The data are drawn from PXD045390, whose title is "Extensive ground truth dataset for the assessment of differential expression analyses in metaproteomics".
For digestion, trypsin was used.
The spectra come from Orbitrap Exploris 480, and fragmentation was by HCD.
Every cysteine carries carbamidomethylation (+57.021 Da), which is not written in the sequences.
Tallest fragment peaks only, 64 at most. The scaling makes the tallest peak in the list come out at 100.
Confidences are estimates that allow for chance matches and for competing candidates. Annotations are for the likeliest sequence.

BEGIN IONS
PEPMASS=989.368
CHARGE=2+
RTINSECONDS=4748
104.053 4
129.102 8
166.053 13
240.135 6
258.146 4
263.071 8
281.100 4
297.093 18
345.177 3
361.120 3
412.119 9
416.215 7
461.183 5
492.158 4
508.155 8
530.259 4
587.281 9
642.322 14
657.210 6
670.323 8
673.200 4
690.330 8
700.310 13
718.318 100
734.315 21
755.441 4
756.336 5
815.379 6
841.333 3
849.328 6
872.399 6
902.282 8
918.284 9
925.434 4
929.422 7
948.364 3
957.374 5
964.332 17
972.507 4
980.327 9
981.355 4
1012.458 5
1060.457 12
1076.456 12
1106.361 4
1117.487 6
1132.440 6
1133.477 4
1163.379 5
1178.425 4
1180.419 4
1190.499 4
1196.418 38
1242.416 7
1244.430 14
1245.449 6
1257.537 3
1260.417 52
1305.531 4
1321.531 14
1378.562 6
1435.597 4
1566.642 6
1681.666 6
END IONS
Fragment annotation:
166.053	y(1) +M[+15.9949]
297.093	y(2) +M
412.119	y(3) +D
657.210	y(6) +GGM
902.282	y(9) +GGM
1106.361	y(11) +GM[+15.9949]
1163.379	y(12) +G
1260.417	y(13) +P
258.146	b(2) +KE
345.177	b(3) +S
416.215	b(4) +A
530.259	b(6) +GG
587.281	b(7) +G
718.318	b(8) +M
815.379	b(9) +P
872.399	b(10) +G
929.422	b(11) +G
1076.456	b(12) +M[+15.9949]
1133.477	b(13) +G
1190.499	b(14) +G
1321.531	b(15) +M
1378.562	b(16) +G
1435.597	b(17) +G
1566.642	b(18) +M
1681.666	b(19) +D
841.333	b(19)++
1196.418	y(13)-CH4SO
1242.416	y(13)-H2O
240.135	b(2)-H2O
700.310	b(8)-H2O
1012.458	b(12)-CH4SO
1257.537	b(15)-CH4SO
690.330	a(8)
957.374	precursor-CH4SO++
361.120	GGMD internal
104.053	M immonium
Best hit: KESAGGGMPGGM[+15.9949]GGMGGMDMM[+15.9949] 80%; alternatively KESAGGGMPGGMGGM[+15.9949]GGMDMM[+15.9949] 10%; alternatively KESAGGGMPGGM[+15.9949]GGMGGMDM[+15.9949]M 5%
Too few site-determining ions to place the modification firmly.